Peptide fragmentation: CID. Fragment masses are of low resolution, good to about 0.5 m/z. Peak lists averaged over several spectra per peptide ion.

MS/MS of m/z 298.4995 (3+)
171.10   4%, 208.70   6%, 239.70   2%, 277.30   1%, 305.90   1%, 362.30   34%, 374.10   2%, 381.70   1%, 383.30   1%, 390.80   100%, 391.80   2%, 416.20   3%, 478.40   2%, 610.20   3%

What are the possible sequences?
IGIGHPGDK (prob. 0.99)

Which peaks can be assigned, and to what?
y(4)	416.20
y(4)^2	208.70
y(6)	610.20
y(7)^2	362.30
y(8)^2	390.80
b(5)	478.40

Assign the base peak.
The ion y(8)^2 accounts for m/z 390.80: the last 8 residues (GIGHPGDK), charge 2+.

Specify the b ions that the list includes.
b5.

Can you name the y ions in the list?
y4, y6, y7 and y8.